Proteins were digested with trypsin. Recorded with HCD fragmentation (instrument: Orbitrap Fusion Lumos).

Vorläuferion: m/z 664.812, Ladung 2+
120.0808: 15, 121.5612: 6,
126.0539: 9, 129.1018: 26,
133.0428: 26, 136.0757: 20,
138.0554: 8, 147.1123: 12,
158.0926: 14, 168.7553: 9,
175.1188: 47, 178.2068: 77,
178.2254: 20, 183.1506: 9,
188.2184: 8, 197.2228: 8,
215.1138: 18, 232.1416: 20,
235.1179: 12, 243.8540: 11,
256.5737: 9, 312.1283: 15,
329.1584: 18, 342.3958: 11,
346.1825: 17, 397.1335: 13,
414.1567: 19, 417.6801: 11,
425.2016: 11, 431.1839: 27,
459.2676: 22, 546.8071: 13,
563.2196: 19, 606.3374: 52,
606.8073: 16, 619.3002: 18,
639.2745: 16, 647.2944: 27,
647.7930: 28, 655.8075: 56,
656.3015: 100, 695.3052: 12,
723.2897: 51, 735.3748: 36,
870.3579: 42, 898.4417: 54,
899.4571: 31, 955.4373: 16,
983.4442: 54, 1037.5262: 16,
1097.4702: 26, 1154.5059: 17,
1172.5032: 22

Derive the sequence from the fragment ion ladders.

Precursor m/z 664.812 at 2+ works out to 1327.609 Da neutral mass.

The y series is read from the C-terminus and starts from water plus a proton (19.018):
y1 175.1188: +156.1010 = R
y2 232.1416: +57.0228 = G
y3 346.1825: +114.0409 = N
y4 459.2676: +113.0851 = L/I
y5 606.3374: +147.0698 = F
y6 735.3748: +129.0374 = E
y7 898.4417: +163.0669 = Y
Beyond the last y ion, up to the whole peptide (MH+): 430.18 = a gap, not read here

Series: b; read from: N-terminus; start: a proton (1.007):
b 431.1839: +430.1766 = a gap, not read here
b 723.2897: +292.1058 = perhaps E + Y (order unknown)
b 870.3579: +147.0682 = F
b 983.4442: +113.0863 = L/I
b 1154.5059: +171.0617 = perhaps G + N (order unknown)
Gap between the last b ion and the whole peptide (MH+, less water): 156.10 = R

Result: [gap 430.1766]YEFLNGR, incomplete where a mass is shown. Read L as L or I.

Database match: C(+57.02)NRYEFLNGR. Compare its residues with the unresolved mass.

C(+57.02)NR weighs 430.175, for the gap of 430.1766.
The peptide's calculated mass is 1327.609 Da.

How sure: 99%
Annotation: imm. F = 120.0808, a(1) = 133.0428, imm. Y = 136.0757, y(1)-17 = 158.0926, y(1) = 175.1188, y(2)-17 = 215.1138, y(2) = 232.1416, y(3)-17 = 329.1584, y(3) = 346.1825, b(3)-17 = 414.1567, b(3) = 431.1839, y(4) = 459.2676, y(5) = 606.3374, precursor-18^2 = 655.8075, precursor-17^2 = 656.3015, b(5) = 723.2897, y(6) = 735.3748, b(6) = 870.3579, y(7) = 898.4417, b(7) = 983.4442, y(8)-17 = 1037.5262, b(9) = 1154.5059